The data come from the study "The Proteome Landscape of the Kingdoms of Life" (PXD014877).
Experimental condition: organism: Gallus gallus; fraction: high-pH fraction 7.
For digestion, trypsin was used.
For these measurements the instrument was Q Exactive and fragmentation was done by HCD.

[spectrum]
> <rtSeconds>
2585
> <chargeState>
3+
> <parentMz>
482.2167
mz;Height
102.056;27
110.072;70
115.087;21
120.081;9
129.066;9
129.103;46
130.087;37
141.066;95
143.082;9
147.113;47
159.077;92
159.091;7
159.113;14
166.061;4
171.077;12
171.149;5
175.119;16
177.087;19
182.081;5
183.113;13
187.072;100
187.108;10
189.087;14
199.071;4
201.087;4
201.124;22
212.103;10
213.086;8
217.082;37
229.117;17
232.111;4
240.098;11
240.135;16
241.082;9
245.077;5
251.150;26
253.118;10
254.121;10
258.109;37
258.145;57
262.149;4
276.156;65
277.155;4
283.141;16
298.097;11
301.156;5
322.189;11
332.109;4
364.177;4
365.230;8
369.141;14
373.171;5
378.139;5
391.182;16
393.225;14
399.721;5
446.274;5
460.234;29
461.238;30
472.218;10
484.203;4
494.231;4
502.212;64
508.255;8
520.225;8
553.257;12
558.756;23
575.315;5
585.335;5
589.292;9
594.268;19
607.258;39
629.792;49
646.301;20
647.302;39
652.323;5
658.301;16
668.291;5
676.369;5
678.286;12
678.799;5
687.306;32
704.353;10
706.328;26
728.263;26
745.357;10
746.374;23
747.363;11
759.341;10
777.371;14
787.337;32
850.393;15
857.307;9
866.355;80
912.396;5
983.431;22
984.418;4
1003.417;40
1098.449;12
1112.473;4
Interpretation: ADAALHC[Carbamidomethyl]VSEDEK (prob. 0.99)
Modified residues: carbamidomethylation on C7; Formula: C58H93N17O24S; Monoisotopic mass: 1443.6300 Da; Mass error: -1.2 ppm; Explained intensity: 60%; Taxon: Gallus gallus; Measured neutral mass: 1443.628 Da; Order not shown by the fragments: none
Peaks accounted for:
- Imm-E, 102.06
- Imm-H, 110.07
- int. AA-CO, 115.09
- y(1)-H2O, 129.10
- y(1)-NH3, 130.09
- int. AA, 143.08
- y(1), 147.11
- a(2), 159.08
- int. VS-CO, 159.11
- b(2), 187.07
- int. VS, 187.11
- int. SE-CO, 189.09
- int. SE-H2O, 199.07
- int. SE, 217.08
- b(3)-H2O, 240.10
- int. ED, 245.08
- int. LH, 251.15
- b(3), 258.11
- y(2)-H2O, 258.15
- y(2), 276.16
- int. HC[Carbamidomethyl], 298.10
- int. ALH, 322.19
- int. SED, 332.11
- y(3)-H2O, 373.17
- y(3), 391.18
- int. AALH, 393.23
- y(8)²⁺, 502.21
- y(4), 520.23
- y(9)²⁺, 558.76
- y(10)²⁺, 594.27
- y(5), 607.26
- y(11)²⁺, 629.79
- y(12)-NH3²⁺, 678.80
- y(12)²⁺, 687.31
- y(6), 706.33
- y(7), 866.36
- y(8), 1003.42